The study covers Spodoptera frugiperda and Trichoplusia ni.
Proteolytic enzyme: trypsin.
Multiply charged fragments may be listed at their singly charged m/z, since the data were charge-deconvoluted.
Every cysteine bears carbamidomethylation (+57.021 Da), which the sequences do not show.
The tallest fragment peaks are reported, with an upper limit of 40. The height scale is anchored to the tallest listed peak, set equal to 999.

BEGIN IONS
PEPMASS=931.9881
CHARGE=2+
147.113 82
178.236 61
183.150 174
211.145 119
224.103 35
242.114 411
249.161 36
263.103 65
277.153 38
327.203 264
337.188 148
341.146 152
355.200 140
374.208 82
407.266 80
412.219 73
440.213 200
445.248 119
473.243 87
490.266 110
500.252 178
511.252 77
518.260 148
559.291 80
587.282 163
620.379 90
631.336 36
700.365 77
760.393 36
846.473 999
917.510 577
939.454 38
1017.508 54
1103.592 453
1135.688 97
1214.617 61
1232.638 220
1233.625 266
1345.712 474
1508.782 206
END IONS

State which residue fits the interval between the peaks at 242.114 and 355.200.
Difference 113.086, in line with leucine or isoleucine (L/I) (residue mass 113.084).

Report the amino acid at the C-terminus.
K, lysine.

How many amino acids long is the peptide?
The peptide has 16 residues.

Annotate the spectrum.
147.113	y1 +K
407.266	y3 +FI
620.379	y5 +NV
846.473	y7 +PE
917.510	y8 +A
1103.592	y9 +W
1232.638	y10 +E
1345.712	y11 +L
1508.782	y12 +Y
242.114	b3 +SGP
355.200	b4 +L
518.260	b5 +Y
631.336	b6 +L
760.393	b7 +E
1017.508	b9 +WA
1214.617	y10-H2O
224.103	b3-H2O
337.188	b4-H2O
500.252	b5-H2O
327.203	a4
490.266	a5
183.150	internal PL-CO
211.145	internal PL
249.161	internal LY-CO
277.153	internal LY
341.146	internal PEN
374.208	internal PLY
440.213	internal PENV
587.282	internal PENVF
700.365	internal PENVFI

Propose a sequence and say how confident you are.
  SGPLYLEWAPENVFIK	99%

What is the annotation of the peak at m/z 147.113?
m/z 147.113 is y1: the last residue (K), charge 1+.

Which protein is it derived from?
Probable RNA-binding protein 19 (LOC113499013, A0A7E5W3E5, Trichoplusia ni), residues 611 to 626.

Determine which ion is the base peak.
Peak m/z 846.473 -> y7: the last 7 residues (PENVFIK), charge 1+.

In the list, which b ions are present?
b3, b4, b5, b6, b7 and b9.